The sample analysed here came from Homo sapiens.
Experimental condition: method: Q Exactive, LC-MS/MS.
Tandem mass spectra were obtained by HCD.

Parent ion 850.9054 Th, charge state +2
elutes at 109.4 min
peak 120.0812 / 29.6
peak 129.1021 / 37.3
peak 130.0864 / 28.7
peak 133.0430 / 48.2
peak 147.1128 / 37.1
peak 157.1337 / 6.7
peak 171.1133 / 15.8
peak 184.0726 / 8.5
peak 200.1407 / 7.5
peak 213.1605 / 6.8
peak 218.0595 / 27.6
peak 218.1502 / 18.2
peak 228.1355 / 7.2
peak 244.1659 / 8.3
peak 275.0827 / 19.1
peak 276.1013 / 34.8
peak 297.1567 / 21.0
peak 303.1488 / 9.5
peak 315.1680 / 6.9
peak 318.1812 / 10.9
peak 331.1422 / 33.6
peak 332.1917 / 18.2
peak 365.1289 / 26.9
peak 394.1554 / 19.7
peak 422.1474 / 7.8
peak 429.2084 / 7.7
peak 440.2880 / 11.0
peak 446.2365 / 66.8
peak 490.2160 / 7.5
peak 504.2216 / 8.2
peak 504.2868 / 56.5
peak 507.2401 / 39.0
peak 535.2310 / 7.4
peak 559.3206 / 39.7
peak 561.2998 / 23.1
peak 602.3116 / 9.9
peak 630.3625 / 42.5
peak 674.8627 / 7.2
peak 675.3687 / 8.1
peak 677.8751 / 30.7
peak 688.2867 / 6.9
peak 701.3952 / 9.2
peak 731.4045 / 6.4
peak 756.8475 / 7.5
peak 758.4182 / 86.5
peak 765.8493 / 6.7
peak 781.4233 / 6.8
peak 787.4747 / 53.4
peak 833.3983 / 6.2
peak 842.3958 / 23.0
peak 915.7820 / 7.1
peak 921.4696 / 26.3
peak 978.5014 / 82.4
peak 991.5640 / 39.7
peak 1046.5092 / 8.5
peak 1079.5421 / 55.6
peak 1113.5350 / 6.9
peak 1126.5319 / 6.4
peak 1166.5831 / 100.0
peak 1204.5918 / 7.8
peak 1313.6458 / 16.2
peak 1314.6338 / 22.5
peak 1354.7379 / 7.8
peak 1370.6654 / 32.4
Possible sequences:
  LGC(cam)GFSTGYGAAINNAK: 99%
Modified residues: carbamidomethylation on C3; Molecular formula: C73H113N21O24S; Calculated mass: 1699.7988 Da; Matched intensity: 69%; From protein: All-trans-retinol dehydrogenase [NAD(+)] ADH4 (ADH4, P08319); Protein's organism: Homo sapiens; Observed mass: 1699.796 Da
Interpreted peaks: 120.0812 [immonium F] | 129.1021 [y1-H2O] | 130.0864 [y1-NH3] | 133.0430 [immonium C(cam)] | 147.1128 [y1] | 171.1133 [b2] | 200.1407 [y2-H2O] | 218.0595 [internal GC(cam)] | 218.1502 [y2] | 228.1355 [internal IN] | 275.0827 [internal GC(cam)G] | 303.1488 [a3] | 315.1680 [y3-NH3] | 331.1422 [b3] | 332.1917 [y3] | 365.1289 [internal C(cam)GF] | 422.1474 [internal GC(cam)GF] | 429.2084 [y4-NH3] | 446.2365 [y4] | 507.2401 [a5] | 535.2310 [b5] | 559.3206 [y5] | 630.3625 [y6] | 701.3952 [y7] | 756.8475 [y15-H2O 2+] | 758.4182 [y8] | 765.8493 [y15 2+] | 842.3958 [precursor-NH3 2+] | 921.4696 [y9] | 978.5014 [y10] | 1079.5421 [y11] | 1166.5831 [y12] | 1313.6458 [y13] | 1370.6654 [y14]